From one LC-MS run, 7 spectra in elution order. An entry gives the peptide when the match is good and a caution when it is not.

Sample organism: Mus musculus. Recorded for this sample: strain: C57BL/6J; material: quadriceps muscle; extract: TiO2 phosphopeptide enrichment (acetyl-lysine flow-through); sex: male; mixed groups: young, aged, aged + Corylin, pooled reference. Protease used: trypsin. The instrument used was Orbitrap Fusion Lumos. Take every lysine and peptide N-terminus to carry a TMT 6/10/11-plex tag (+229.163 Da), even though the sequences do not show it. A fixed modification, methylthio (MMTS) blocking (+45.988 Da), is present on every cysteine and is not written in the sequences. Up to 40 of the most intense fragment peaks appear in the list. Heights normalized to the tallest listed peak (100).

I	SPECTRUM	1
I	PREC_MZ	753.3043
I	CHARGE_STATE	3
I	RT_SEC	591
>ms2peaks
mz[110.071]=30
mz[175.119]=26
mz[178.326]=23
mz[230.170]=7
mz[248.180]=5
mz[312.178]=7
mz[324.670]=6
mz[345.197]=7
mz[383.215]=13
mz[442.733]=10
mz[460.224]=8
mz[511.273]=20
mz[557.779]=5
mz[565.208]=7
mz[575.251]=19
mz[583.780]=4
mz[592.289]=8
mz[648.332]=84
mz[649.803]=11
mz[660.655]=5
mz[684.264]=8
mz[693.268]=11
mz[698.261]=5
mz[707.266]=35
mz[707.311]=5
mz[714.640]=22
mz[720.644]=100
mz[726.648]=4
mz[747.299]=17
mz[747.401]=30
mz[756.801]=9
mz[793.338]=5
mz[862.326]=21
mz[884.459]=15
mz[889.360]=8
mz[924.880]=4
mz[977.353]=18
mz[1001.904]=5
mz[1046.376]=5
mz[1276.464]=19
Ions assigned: y1 (175.119) | y2 (312.178) | y3 (383.215) | y4 (511.273) | y5 (648.332) | y5²⁺ (324.670) | y6 (747.401) | y7 (884.459) | y7²⁺ (442.733) | y9²⁺ (557.779) | b1 (345.197) | b2 (460.224) | b3 (575.251) | b5 (747.299) | b6 (862.326) | b7 (977.353) | y10-H3PO4²⁺ (592.289) | y11-H3PO4²⁺ (649.803) | y12-H3PO4²⁺ (707.311) | y14-H3PO4²⁺ (793.338) | b8-H3PO4 (1046.376) | b10-H3PO4 (1276.464) | b11-H3PO4²⁺ (707.266) | b12-H3PO4²⁺ (756.801) | b14-H3PO4²⁺ (889.360) | b15-H3PO4²⁺ (924.880) | p-H3PO4³⁺ (720.644) | imm H (110.071) | whole tag (230.170)
Interpretation: DDDGDDDS(+79.97)TEHVHQAHR
ID confidence: 98%
Modifications: phosphorylation on S8; Specificity: one end was not made by the enzyme

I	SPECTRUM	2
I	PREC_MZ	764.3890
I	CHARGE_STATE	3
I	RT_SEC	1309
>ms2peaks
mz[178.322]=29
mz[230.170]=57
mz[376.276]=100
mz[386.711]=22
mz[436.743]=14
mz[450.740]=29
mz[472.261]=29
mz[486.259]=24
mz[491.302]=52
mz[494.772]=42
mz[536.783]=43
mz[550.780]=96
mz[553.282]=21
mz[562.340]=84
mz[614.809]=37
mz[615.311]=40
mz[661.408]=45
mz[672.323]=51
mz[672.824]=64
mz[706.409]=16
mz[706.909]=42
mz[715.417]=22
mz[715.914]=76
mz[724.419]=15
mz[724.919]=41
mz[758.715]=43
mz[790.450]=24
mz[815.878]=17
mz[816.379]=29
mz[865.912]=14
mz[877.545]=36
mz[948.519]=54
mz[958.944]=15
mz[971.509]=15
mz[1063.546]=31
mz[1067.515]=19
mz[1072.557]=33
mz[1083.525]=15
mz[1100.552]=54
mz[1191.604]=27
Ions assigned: y1 (376.276) | y2 (491.302) | y3 (562.340) | y4 (661.408) | y5 (790.450) | y7 (948.519) | y8 (1063.546) | y9 (1191.604) | b4²⁺ (386.711) | b5²⁺ (450.740) | b6 (971.509) | b6²⁺ (486.259) | b7 (1100.552) | b7²⁺ (550.780) | b8²⁺ (614.809) | b9²⁺ (672.323) | b12²⁺ (815.878) | y13-NH3²⁺ (816.379) | b7-NH3 (1083.525) | a7 (1072.557) | p-NH3³⁺ (758.715) | whole tag (230.170) | b8²⁺+i (615.311) | b9²⁺+i (672.824)
Interpretation: QREEQAEQDGTEVADK
ID confidence: 75%

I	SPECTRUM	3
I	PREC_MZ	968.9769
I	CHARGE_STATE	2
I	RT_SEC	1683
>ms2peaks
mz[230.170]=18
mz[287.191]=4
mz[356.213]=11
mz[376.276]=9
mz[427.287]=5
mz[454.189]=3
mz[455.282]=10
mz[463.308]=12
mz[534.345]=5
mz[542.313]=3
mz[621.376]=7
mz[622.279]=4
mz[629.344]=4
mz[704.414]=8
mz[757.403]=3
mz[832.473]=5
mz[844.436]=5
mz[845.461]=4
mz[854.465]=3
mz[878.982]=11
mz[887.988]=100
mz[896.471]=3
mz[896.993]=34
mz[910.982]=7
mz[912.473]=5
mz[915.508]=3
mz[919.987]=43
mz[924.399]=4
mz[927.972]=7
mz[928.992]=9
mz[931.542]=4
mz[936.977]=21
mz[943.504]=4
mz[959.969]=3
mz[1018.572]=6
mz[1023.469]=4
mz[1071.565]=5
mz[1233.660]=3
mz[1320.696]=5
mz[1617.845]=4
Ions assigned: y1 (376.276) | y2 (463.308) | y3 (534.345) | y4 (621.376) | y6 (896.471) | b1 (287.191) | b2 (454.189) | y5-CH4SO (704.414) | y6-CH4SO (832.473) | y7-CH4SO (931.542) | y8-CH4SO (1018.572) | y10-CH4SO (1233.660) | y11-CH4SO (1320.696) | b2-H3PO4 (356.213) | b3-H3PO4 (455.282) | b4-H3PO4 (542.313) | b4-H2O (622.279) | b5-H3PO4 (629.344) | b6-H3PO4 (757.403) | b7-H3PO4 (844.436) | b7-H2O (924.399) | b8-H3PO4 (943.504) | b8-H2O (1023.469) | b9-H3PO4 (1071.565) | p-H3PO4²⁺ (919.987) | p-CH4SO²⁺ (936.977) | p-H2O²⁺ (959.969) | whole tag (230.170)
Interpretation: GS(+79.97)VSSQSVQM(+15.99)SASK
ID confidence: 99%
Modifications: phosphorylation on S2 and oxidation on M10; Specificity: one end was not made by the enzyme

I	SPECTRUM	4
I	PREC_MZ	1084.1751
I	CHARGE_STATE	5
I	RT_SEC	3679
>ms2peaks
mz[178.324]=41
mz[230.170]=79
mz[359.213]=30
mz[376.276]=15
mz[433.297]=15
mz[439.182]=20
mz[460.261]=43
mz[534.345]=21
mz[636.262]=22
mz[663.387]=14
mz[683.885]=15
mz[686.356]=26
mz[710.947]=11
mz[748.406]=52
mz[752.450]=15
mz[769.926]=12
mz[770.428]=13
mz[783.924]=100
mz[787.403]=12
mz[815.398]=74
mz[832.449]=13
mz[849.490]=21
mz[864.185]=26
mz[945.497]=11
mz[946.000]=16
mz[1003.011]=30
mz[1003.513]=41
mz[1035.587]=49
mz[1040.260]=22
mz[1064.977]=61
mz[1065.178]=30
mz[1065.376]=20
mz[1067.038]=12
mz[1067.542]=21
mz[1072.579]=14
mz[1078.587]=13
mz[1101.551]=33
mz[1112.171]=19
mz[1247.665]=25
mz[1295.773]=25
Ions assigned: y1 (376.276) | y2 (433.297) | y3 (534.345) | y4 (663.387) | y6 (849.490) | y8 (1035.587) | y10 (1247.665) | y18²⁺ (1295.773) | y18³⁺ (864.185) | b1 (359.213) | b2 (460.261) | b4 (686.356) | b5 (815.398) | b8²⁺ (683.885) | b9²⁺ (748.406) | b10²⁺ (783.924) | b11²⁺ (832.449) | b13²⁺ (945.497) | b14²⁺ (1003.011) | b15²⁺ (1067.038) | b16-H3PO4²⁺ (1101.551) | a5 (787.403) | internal PPED (439.182) | internal PPKEA (752.450) | whole tag (230.170) | b13²⁺+i (946.000) | b14²⁺+i (1003.513) | b15²⁺+i (1067.542)
Interpretation: Q(+0.98)TPEEPPKEAPPEDQS(+79.97)PTAEEPTGIFLKKPDSVSVETGK
ID confidence: 90%
Modifications: deamidation on Q1 and phosphorylation on S16

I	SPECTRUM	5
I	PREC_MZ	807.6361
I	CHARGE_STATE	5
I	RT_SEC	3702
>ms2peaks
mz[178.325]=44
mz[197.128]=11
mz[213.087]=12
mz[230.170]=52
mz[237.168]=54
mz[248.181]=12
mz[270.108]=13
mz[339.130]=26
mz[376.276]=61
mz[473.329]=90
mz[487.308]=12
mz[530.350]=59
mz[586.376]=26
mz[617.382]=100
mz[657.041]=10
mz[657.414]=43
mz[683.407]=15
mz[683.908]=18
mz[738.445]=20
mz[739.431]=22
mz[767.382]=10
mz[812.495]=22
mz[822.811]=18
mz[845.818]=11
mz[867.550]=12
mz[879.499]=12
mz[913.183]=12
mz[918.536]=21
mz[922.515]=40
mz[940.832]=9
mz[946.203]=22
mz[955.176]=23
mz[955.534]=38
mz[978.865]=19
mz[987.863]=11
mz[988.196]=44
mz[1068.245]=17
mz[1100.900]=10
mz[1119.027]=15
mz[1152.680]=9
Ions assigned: y1 (376.276) | y2 (473.329) | y2²⁺ (237.168) | y3 (530.350) | y4 (617.382) | b3 (487.308) | b4 (586.376) | b5 (657.414) | b7 (867.550) | b10 (1152.680) | b12²⁺ (812.495) | b14²⁺ (918.536) | b21³⁺ (955.176) | b22³⁺ (988.196) | internal VP (197.128) | internal PD (213.087) | internal PDG (270.108) | whole tag (230.170)
Interpretation: SLGVAPLLGN(+0.98)NKPDAS(+79.97)KDSTEVPDGSVSGPK
ID confidence: 85%
Other candidates: SLGVAPLLGNN(+0.98)KPDAS(+79.97)KDSTEVPDGSVSGPK, probability 5%
Modifications: deamidation on N10 and phosphorylation on S16

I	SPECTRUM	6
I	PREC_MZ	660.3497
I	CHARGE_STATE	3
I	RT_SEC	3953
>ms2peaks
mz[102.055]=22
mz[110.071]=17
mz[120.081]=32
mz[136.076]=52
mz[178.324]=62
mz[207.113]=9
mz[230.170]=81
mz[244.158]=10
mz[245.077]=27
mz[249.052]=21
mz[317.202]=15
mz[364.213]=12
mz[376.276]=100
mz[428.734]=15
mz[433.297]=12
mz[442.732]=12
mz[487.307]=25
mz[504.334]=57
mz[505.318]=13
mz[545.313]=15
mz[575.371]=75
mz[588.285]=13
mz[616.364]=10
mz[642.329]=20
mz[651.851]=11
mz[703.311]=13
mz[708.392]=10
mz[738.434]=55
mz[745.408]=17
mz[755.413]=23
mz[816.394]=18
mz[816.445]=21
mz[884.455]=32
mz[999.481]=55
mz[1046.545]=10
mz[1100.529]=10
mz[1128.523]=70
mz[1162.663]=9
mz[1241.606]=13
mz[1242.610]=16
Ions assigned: y1 (376.276) | y2 (504.334) | y3 (575.371) | y4 (738.434) | b1 (317.202) | b3 (545.313) | b4 (642.329) | b5 (755.413) | b6 (884.455) | b7 (999.481) | b8 (1128.523) | b9 (1241.606) | y2-NH3 (487.307) | y2-NH3²⁺ (244.158) | a8 (1100.529) | internal ED (245.077) | imm E (102.055) | imm Y (136.076) | whole tag (230.170) | b9+i (1242.610)
Interpretation: SIDD(-18.01)LEDELYAQK
ID confidence: 90%
Modifications: dehydration on D4

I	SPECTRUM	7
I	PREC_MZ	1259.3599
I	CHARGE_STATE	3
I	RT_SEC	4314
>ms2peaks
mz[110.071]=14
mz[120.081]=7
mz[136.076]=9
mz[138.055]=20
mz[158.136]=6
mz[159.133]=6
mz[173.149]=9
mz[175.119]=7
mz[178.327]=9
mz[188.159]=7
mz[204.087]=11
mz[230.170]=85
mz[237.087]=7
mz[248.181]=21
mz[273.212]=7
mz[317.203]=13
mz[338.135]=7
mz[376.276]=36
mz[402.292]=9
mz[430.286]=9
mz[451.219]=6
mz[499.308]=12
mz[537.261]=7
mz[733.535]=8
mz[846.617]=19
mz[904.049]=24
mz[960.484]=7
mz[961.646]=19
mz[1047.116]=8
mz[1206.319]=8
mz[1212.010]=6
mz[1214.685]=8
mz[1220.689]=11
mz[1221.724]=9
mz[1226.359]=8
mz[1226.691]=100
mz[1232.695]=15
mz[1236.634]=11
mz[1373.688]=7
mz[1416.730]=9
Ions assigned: y1 (376.276) | y2 (733.535) | y3 (846.617) | y4 (961.646) | y10²⁺ (904.049) | b1 (317.203) | b2 (430.286) | b3-H3PO4 (499.308) | b8-H3PO4 (960.484) | b10-H3PO4 (1236.634) | b11-H3PO4 (1373.688) | a2 (402.292) | p-H3PO4³⁺ (1226.359) | imm H (110.071) | imm Y (136.076) | whole tag (230.170) | p-H3PO4³⁺+i (1226.691)
Interpretation: SLS(+79.97)TSGESLYHVLGLDKNATSDDIKK selected as M+1
ID confidence: 60%
Other candidates: SLSTS(+79.97)GESLYHVLGLDKNATSDDIKK selected as M+1, probability 10%; SLST(+79.97)SGESLYHVLGLDKNATSDDIKK selected as M+1, probability 10%; SLSTSGES(+79.97)LYHVLGLDKNATSDDIKK selected as M+1, probability 5%